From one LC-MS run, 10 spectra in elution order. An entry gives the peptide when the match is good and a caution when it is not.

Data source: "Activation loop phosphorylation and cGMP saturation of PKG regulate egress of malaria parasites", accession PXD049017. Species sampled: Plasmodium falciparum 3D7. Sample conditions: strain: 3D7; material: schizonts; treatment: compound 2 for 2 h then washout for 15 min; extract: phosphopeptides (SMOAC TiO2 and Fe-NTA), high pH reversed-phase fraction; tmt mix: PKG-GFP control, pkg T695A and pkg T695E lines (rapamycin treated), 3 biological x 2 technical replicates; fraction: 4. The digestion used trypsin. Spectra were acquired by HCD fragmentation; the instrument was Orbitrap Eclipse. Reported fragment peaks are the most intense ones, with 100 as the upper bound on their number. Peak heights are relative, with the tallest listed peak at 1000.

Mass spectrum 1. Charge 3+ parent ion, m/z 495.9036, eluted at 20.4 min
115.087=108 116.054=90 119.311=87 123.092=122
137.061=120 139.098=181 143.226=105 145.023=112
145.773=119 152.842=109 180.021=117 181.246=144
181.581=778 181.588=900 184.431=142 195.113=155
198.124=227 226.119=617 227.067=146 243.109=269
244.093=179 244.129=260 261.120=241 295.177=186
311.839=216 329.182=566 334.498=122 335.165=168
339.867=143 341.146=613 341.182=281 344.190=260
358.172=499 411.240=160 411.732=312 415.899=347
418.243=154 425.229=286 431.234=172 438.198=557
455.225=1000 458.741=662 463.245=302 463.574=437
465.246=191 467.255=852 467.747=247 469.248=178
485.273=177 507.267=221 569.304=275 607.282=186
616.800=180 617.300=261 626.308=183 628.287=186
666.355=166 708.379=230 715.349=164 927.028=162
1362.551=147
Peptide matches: {"[TMTpro]-C[Carbamidomethyl]SRRS[Phospho]PPQN": "95%", "[TMTpro]-C[Carbamidomethyl]S[Phospho]RRSPPQN": "5%"}
The fragments leave the site open.
Neutral mass: 1484.689 Da; Residues the ladder does not order: S2-R3, R4-S5, Q8-N9
Interpreted peaks for the leading candidate:
243.109  y2-H2O
244.093  y2-NH3
261.120  y2
341.146  y3-NH3
358.172  y3
438.198  y4-NH3
455.225  y4
463.245  p-H3PO4+++
465.246  b1
467.255  b5-H3PO4++
708.379  b3

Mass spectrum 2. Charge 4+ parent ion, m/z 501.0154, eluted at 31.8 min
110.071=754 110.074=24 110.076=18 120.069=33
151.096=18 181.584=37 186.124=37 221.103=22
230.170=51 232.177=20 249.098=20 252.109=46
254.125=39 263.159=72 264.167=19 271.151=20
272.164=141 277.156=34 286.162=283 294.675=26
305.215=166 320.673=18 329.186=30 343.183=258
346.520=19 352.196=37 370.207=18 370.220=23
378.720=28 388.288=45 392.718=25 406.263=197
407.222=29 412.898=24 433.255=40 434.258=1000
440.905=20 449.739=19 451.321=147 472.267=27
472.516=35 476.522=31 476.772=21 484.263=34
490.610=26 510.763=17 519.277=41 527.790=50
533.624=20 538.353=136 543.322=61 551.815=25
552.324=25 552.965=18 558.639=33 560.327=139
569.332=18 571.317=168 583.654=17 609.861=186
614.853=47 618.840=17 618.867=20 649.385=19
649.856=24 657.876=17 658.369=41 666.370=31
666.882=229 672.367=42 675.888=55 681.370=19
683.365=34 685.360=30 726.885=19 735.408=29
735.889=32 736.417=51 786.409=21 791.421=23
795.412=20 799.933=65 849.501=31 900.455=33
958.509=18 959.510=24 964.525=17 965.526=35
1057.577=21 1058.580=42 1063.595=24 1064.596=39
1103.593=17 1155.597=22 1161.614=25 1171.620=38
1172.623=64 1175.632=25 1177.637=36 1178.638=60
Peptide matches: {"[TMTpro]-EHNVNRIS[Phospho]ESK[TMTpro]": "99%"}
Neutral mass: 2000.032 Da; Residues the ladder does not order: I7-E9
Interpreted peaks:
110.071  imm H
252.109  internal HN
271.151  internal NR
277.156  b2-H2O++
286.162  b2++
305.215  whole tag
343.183  b3++
352.196  b6+++
370.220  internal VNR
392.718  b4++
406.263  a1
434.258  b1
449.739  b5++
451.321  y1
476.522  p-H3PO4++++
476.772  p-H3PO4++++ M+1
484.263  internal NVNR
519.277  b6-NH3++
527.790  b6++
538.353  y2
543.322  a2
560.327  y7-H3PO4++
571.317  b2
609.861  y8-H3PO4++
618.840  b8-H3PO4++
649.385  y3-H2O
666.882  y9-H3PO4++
683.365  b9-H3PO4++
685.360  b3
726.885  b10-H3PO4++
735.408  y10-H3PO4++
736.417  y4-H3PO4
849.501  y5-H3PO4

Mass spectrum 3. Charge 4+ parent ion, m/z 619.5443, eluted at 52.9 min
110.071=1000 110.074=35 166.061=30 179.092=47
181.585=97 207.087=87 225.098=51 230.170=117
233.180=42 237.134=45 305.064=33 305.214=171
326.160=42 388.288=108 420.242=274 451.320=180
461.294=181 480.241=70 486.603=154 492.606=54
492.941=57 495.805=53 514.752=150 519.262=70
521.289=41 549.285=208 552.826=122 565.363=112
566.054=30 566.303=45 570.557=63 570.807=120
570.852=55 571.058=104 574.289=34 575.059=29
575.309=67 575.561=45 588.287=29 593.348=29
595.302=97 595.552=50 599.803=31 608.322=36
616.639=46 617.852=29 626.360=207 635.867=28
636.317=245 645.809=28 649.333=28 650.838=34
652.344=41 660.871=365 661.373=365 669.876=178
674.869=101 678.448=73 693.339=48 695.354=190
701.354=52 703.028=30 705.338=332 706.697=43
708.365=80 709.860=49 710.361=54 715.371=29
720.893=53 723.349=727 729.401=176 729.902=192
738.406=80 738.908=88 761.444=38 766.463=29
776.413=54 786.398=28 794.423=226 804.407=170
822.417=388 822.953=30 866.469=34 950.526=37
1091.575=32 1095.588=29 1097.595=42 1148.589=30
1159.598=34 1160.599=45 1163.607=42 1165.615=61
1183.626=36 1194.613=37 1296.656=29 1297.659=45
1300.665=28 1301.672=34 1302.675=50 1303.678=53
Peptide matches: {"[TMTpro]-DESSVHS[Phospho]FNS[Phospho]SRLNK[TMTpro]": "90%", "[TMTpro]-DESSVHS[Phospho]FNSS[Phospho]RLNK[TMTpro]": "10%"}
The fragments leave the site open.
Neutral mass: 2474.148 Da; Residues the ladder does not order: S7-S10, S11-R12
Interpreted peaks for the leading candidate:
110.071  imm H
237.134  internal VH
305.064  internal HS[Phospho]
305.214  whole tag
420.242  b1
451.320  y1
461.294  y5++
480.241  b6++
495.805  y6-H3PO4++
514.752  b7-H3PO4++
521.289  a2
549.285  b2
552.826  y7-H3PO4++
565.363  y2
588.287  b8-H3PO4++
608.322  a3
626.360  y8-H3PO4++
636.317  b3
678.448  y3
695.354  a4
705.338  b4-H2O
709.860  y9-H3PO4++
710.361  y9-H3PO4++ M+1
723.349  b4
794.423  a5
804.407  b5-H2O
822.417  b5

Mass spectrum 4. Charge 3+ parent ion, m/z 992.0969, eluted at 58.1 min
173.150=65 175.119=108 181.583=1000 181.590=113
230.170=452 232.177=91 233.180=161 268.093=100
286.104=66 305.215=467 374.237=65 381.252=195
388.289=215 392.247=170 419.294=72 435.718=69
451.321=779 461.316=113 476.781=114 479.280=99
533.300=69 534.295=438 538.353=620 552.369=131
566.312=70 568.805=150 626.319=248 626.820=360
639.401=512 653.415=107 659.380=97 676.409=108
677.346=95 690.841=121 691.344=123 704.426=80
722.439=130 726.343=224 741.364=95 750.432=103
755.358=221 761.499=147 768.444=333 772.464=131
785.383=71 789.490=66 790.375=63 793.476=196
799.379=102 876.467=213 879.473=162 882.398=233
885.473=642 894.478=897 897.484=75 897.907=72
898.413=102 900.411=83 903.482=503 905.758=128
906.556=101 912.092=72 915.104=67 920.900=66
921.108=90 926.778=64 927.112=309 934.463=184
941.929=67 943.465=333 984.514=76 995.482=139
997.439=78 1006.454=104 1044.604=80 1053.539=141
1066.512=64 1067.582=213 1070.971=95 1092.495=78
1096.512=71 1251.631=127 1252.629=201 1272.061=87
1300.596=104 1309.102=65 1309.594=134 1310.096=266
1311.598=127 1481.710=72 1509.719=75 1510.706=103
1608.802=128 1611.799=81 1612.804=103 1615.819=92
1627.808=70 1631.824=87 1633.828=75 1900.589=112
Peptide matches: {"[TMTpro]-RTNIYDS[Phospho]DEESES[Phospho]SEETSK[TMTpro]": "80%", "[TMTpro]-RTNIYDS[Phospho]DEESESS[Phospho]EETSK[TMTpro]": "10%", "[TMTpro]-RTNIYDS[Phospho]DEES[Phospho]ESSEETSK[TMTpro]": "5%"}
The fragments leave the site open.
Neutral mass: 2973.269 Da
Interpreted peaks for the leading candidate:
305.215  whole tag
451.321  y1
461.316  b1
476.781  b5++
534.295  b6++
538.353  y2
568.805  b7-H3PO4++
626.319  b8-H3PO4++
626.820  b8-H3PO4++ M+1
639.401  y3
659.380  b3-NH3
676.409  b3
690.841  b9-H3PO4++
691.344  b9-H3PO4++ M+1
750.432  y4-H2O
755.358  b10-H3PO4++
761.499  a4
768.444  y4
772.464  b4-NH3
789.490  b4
879.473  y5-H2O
897.484  y5
984.514  y6
1053.539  y7-H3PO4
1067.582  b6
1251.631  b8-H3PO4
1509.719  b10-H3PO4

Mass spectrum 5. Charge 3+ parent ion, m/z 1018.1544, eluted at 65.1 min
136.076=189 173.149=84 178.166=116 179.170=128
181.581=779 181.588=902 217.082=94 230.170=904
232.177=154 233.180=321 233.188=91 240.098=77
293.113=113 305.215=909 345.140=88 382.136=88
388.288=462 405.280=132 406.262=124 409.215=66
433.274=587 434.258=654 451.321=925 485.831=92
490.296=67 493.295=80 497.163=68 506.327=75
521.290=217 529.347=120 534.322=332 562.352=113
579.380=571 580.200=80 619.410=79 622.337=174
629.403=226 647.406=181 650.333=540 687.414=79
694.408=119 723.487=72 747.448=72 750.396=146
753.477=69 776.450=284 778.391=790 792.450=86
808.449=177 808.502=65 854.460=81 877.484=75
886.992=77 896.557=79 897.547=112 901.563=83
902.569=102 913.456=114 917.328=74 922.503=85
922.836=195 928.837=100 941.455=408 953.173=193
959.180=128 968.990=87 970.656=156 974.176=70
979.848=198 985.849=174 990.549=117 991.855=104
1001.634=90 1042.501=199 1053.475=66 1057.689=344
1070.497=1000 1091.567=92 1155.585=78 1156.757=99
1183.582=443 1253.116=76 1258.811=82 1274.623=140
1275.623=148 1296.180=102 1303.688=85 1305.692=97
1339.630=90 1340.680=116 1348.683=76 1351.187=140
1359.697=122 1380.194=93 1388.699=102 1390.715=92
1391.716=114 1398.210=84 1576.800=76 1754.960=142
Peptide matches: {"[TMTpro]-QTIEGGEAS[Phospho]DK[TMTpro]C[Carbamidomethyl]S[Phospho]INDQK[TMTpro]": "99%"}
Neutral mass: 3051.441 Da; Residues the ladder does not order: G5-I14
Interpreted peaks:
305.215  whole tag
405.280  a1
433.274  b1
451.321  y1
506.327  a2
534.322  b2
562.352  y2-NH3
579.380  y2
619.410  a3
647.406  b3
694.408  y3
776.450  b4
808.449  y4
990.549  y6-H3PO4
1274.623  b10-H3PO4
1275.623  b10-H3PO4 M+1

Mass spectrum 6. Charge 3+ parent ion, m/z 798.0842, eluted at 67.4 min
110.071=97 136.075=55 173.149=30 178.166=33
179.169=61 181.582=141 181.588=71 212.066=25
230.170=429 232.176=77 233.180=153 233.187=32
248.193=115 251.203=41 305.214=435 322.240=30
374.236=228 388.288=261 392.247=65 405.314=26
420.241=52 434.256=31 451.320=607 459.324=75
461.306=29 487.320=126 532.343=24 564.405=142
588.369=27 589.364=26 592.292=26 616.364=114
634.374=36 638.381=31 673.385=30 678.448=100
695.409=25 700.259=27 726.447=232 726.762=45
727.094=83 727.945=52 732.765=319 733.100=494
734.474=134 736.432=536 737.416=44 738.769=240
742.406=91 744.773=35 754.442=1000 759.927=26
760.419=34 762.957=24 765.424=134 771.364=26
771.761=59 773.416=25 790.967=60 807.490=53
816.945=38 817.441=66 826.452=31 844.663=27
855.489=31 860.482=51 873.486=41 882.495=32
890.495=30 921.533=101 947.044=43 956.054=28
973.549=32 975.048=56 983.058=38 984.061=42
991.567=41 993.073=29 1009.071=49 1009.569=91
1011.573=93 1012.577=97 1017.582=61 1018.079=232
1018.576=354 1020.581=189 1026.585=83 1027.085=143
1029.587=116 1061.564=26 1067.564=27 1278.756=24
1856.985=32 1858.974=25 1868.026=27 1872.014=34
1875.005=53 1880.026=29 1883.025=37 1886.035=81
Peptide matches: {"[TMTpro]-S[Phospho]IEGS[Phospho]TK[TMTpro]NENLK[TMTpro]": "80%", "[TMTpro]-S[Phospho]IEGST[Phospho]K[TMTpro]NENLK[TMTpro]": "15%"}
The fragments leave the site open.
Neutral mass: 2391.231 Da
Interpreted peaks for the leading candidate:
305.214  whole tag
451.320  y1
487.320  b2-H3PO4
564.405  y2
616.364  b3-H3PO4
673.385  b4-H3PO4
678.448  y3
727.945  y7++
765.424  p-H3PO4+++
771.364  b4
790.967  y9-H3PO4++
807.490  y4
855.489  y10-H3PO4++
921.533  y5

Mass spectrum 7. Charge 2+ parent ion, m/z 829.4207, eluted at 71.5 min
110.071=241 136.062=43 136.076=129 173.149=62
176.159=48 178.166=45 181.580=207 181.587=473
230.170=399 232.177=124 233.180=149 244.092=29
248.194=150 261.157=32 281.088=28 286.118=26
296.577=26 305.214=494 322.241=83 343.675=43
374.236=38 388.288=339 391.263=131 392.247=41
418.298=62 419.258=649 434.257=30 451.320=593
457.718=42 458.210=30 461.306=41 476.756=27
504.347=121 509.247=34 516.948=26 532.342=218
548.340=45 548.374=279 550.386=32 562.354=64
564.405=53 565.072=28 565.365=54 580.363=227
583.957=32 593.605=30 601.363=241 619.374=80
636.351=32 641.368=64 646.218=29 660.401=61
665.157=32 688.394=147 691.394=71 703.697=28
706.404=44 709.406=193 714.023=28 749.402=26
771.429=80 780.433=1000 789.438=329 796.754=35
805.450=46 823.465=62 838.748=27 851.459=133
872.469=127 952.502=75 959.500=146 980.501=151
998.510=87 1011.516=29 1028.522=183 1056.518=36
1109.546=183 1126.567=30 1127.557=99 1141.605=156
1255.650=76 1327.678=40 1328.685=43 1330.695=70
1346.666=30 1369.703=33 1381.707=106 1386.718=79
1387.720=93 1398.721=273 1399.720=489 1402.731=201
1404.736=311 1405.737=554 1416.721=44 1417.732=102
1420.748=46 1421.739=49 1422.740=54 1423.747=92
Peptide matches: {"[TMTpro]-NLS[Phospho]SYEEK[TMTpro]": "65%", "[TMTpro]-NLSS[Phospho]YEEK[TMTpro]": "35%"}
The fragments leave the site open.
Neutral mass: 1656.827 Da
Interpreted peaks for the leading candidate:
136.076  imm Y
305.214  whole tag
391.263  a1
419.258  b1
451.320  y1
504.347  a2
532.342  b2
562.354  y2-H2O
580.363  y2
601.363  b3-H3PO4
688.394  b4-H3PO4
691.394  y3-H2O
709.406  y3
780.433  p-H3PO4++
851.459  b5-H3PO4
872.469  y4
959.500  y5
980.501  b6-H3PO4
1028.522  y6-H3PO4
1109.546  b7-H3PO4
1141.605  y7-H3PO4

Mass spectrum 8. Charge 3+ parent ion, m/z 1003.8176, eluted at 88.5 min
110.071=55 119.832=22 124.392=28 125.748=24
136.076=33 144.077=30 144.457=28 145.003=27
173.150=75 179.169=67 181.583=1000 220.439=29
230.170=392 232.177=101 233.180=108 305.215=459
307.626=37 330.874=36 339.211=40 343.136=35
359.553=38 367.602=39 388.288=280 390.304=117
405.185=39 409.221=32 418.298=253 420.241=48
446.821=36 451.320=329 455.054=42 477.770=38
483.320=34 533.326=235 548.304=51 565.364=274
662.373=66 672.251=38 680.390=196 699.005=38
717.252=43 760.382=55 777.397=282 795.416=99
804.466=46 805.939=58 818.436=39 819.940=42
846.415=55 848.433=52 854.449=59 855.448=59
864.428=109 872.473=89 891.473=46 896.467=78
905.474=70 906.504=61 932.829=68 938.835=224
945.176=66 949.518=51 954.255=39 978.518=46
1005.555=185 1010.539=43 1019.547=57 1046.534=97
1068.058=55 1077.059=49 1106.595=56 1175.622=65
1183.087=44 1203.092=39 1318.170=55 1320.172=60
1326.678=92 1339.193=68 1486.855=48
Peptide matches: {"[TMTpro]-IDEDSLS[Phospho]C[Carbamidomethyl]K[TMTpro]S[Phospho]TPIDDNK[TMTpro]": "70%", "[TMTpro]-IDEDSLS[Phospho]C[Carbamidomethyl]K[TMTpro]ST[Phospho]PIDDNK[TMTpro]": "25%"}
The fragments leave the site open.
Neutral mass: 3008.431 Da
Interpreted peaks for the leading candidate:
305.215  whole tag
390.304  a1
418.298  b1
451.320  y1
533.326  b2
565.364  y2
662.373  b3
680.390  y3
777.397  b4
795.416  y4
804.466  y9-H3PO4++
819.940  b9-H3PO4++
846.415  b5-H2O
864.428  b5
891.473  y5-NH3
1005.555  y6
1046.534  b7-H3PO4
1106.595  y7
1175.622  y8-H3PO4

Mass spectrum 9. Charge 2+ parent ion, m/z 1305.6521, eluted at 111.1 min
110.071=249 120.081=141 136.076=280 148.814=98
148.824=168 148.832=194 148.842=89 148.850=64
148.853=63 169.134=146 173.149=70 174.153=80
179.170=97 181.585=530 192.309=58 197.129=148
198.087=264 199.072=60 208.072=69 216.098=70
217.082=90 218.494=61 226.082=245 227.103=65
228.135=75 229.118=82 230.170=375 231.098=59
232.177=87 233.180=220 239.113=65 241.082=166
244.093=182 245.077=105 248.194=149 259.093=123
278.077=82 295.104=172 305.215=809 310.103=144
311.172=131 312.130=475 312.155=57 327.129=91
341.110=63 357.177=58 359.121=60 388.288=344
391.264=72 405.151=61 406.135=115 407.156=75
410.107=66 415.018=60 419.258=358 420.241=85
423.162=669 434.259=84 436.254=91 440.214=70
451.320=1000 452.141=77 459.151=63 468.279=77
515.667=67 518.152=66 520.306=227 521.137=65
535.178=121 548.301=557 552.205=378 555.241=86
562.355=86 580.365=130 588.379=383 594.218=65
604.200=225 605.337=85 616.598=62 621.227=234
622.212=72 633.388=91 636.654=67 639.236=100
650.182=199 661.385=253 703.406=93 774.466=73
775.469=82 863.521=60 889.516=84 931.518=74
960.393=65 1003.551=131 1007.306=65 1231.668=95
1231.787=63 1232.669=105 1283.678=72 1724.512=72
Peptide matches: {"[TMTpro]-NEILNNLDINS[Phospho]YNEEK[TMTpro]": "80%", "[TMTpro]-NEILNNLDINSY[Phospho]NEEK[TMTpro]": "10%"}
The fragments leave the site open.
Neutral mass: 2609.290 Da
Interpreted peaks for the leading candidate:
136.076  imm Y
305.215  whole tag
391.264  a1
407.156  internal YNE
419.258  b1
451.320  y1
520.306  a2
548.301  b2
562.355  y2-H2O
580.365  y2
633.388  a3
661.385  b3
774.466  b4

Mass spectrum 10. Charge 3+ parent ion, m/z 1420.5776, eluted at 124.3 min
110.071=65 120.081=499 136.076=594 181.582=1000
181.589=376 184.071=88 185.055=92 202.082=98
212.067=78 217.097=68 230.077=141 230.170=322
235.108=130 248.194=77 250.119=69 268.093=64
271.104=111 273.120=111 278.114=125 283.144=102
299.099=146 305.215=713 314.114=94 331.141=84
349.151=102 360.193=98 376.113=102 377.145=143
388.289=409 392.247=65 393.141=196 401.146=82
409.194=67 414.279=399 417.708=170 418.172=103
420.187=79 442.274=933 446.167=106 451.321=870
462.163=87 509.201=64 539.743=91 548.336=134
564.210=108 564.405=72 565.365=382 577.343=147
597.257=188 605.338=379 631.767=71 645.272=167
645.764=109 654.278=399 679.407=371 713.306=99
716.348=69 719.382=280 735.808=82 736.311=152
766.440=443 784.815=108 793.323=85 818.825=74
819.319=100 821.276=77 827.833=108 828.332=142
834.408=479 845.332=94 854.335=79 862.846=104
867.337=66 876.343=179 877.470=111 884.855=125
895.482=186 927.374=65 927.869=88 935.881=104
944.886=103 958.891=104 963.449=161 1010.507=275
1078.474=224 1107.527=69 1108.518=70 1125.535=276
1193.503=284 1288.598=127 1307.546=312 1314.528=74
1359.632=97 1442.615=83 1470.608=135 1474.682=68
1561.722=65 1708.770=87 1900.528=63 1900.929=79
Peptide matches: {"[TMTpro]-HYNDEDDNYDS[Phospho]NFYNDFFSNAYDDESNNK[TMTpro]": "98%"}
Neutral mass: 4258.711 Da; Residues the ladder does not order: S11-N20
Interpreted peaks:
110.071  imm H
120.081  imm F
136.076  imm Y
184.071  internal SN-H2O
202.082  internal SN
217.097  internal FS-H2O
230.077  internal ND
235.108  internal FS
250.119  internal YN-CO
273.120  internal SNA
278.114  internal YN
305.215  whole tag
331.141  internal FSN-H2O
349.151  internal FSN
360.193  b3++
377.145  internal NDF
393.141  internal YND
409.194  b4-NH3++
414.279  a1
417.708  b4++
420.187  internal FSNA
442.274  b1
451.321  y1
539.743  b6++
548.336  y2-NH3
565.365  y2
577.343  a2
597.257  b7++
605.338  b2
645.272  b8-H2O++
645.764  b8-NH3++
654.278  b8++
679.407  y3
719.382  b3
735.808  b9++
766.440  y4
784.815  b10-NH3++
793.323  b10++
827.833  b11-H3PO4++
828.332  b11-H3PO4++ M+1
834.408  b4
877.470  y5-H2O
884.855  b12-H3PO4++
895.482  y5
963.449  b5
1010.507  y6
1078.474  b6
1107.527  y7-H2O
1108.518  y7-NH3
1125.535  y7
1193.503  b7
1288.598  y8
1307.546  b8
1359.632  y9
1442.615  a9
1470.608  b9